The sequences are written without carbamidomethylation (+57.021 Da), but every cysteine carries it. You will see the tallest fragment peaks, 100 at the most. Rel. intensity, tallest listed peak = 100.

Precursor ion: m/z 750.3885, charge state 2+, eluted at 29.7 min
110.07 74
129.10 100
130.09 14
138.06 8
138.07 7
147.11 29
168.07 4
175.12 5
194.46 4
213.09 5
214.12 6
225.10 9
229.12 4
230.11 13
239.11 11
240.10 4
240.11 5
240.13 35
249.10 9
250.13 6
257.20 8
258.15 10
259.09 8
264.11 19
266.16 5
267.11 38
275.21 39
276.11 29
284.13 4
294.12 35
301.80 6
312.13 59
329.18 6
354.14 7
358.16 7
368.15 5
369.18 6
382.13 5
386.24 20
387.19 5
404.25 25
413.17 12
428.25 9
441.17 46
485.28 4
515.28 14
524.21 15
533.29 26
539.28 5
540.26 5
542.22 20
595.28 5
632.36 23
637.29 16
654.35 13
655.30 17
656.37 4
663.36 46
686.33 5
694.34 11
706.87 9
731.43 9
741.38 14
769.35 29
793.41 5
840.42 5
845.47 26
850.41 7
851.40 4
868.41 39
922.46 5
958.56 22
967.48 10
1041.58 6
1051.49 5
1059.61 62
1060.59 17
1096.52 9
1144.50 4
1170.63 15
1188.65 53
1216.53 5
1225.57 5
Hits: {"SSHETLNVVEEKK": "almost certain"}
Modifications: none
Theoretical neutral mass: 1498.7627 Da
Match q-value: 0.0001
From protein: Band 4.1-like protein 2 (Epb41l2, O70318)
Location: 665-677
Residues the ladder does not order: none
Fragment ions: 147.11 = y1 | 275.21 = y2 | 404.25 = y3 | 533.29 = y4 | 632.36 = y5 | 731.43 = y6 | 845.47 = y7 | 958.56 = y8 | 1059.61 = y9 | 1188.65 = y10 | 663.36 = y11^2 | 706.87 = y12^2 | 312.13 = b3 | 441.17 = b4 | 542.22 = b5 | 655.30 = b6 | 769.35 = b7 | 868.41 = b8 | 967.48 = b9 | 1096.52 = b10 | 1225.57 = b11 | 129.10 = y1-18 | 130.09 = y1-17 | 257.20 = y2-18 | 386.24 = y3-18 | 515.28 = y4-18 | 1170.63 = y10-18 | 654.35 = y11-18^2 | 294.12 = b3-18 | 524.21 = b5-18 | 637.29 = b6-18 | 850.41 = b8-18 | 413.17 = a4 | 840.42 = a8 | 741.38 = parent-18^2 | 214.12 = internal NV | 225.10 = internal SH | 229.12 = internal VE | 239.11 = internal HE-28 | 240.13 = internal EK-18 | 249.10 = internal HE-18 | 258.15 = internal EK | 259.09 = internal EE | 267.11 = internal HE | 329.18 = internal TLN | 354.14 = internal SHE | 358.16 = internal VEE | 368.15 = internal HET | 369.18 = internal EEK-18 | 387.19 = internal EEK | 428.25 = internal TLNV | 110.07 = Imm-H

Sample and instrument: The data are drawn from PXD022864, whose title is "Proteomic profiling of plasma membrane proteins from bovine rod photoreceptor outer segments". Species in the dataset: Bos taurus and Mus musculus. The sample: material: retina serial section; section number: 6. Digest: trypsin. Instrument and fragmentation method: Q Exactive HF, HCD.